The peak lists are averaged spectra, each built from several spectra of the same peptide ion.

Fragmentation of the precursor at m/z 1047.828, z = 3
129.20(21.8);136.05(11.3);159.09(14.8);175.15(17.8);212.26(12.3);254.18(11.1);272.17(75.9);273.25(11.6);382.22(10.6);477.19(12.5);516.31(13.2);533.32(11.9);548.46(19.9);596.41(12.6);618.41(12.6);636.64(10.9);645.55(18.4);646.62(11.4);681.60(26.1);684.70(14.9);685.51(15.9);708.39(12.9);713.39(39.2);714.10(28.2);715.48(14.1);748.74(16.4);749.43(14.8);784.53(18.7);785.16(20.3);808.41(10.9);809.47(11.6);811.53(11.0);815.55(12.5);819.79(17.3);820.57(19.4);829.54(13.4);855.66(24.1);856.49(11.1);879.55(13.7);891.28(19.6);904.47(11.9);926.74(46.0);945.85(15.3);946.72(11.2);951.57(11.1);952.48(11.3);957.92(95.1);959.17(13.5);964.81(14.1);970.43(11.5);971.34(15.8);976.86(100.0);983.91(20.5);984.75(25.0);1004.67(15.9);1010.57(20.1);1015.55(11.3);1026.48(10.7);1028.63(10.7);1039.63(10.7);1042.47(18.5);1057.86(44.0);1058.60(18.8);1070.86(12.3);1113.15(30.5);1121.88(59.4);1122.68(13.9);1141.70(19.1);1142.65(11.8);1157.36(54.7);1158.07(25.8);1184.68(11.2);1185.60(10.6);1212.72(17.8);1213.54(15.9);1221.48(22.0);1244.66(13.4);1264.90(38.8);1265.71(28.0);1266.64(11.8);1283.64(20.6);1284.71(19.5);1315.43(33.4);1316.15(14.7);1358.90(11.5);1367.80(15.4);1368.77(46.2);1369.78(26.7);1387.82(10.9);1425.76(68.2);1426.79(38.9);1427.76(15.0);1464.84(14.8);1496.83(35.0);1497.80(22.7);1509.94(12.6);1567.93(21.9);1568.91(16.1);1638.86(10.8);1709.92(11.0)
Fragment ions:
ion	m/z
y1	175.15
b3-H2O or y2-H2O	254.18
y2 or b3	272.17
y4	548.46
b7-H2O	596.41
y19^3+	618.41
y11^2+	636.64
y13^2+	713.39
y15^2+	784.53
y6	808.41
b9	829.54
y17^2+	855.66
y7	879.55
y18^2+	891.28
y19^2+	926.74
y29^3+	957.92
y30^3+	976.86
y20^2+	983.91
b11-H2O or y31^3+	1010.57
b11	1028.63
y21^2+	1057.86
y22^2+	1121.88
y23^2+	1157.36
y10	1184.68
y24^2+	1221.48
y25^2+	1264.90
y26^2+	1315.43
y27^2+	1358.90
y12	1368.77
y12 iso1	1369.78
y13	1425.76
y13 iso1	1426.79
y14	1496.83
y14 iso1	1497.80
y15	1567.93
y15 iso1	1568.91
y16	1638.86
y17	1709.92
Ranked matches:
- LTGPGSTSQAQFDAAAAAAGPSHPAAMEFEPR (confidence 0.98)
Chemical formula: C135H205N39O46S; Calculated mass: 3140.4622 Da; Matched intensity: 55%; Bond coverage: 24 of 31

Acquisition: This sample is of Zea mays origin. Fragmentation by HCD. Fragment m/z values are accurate only to about 0.5.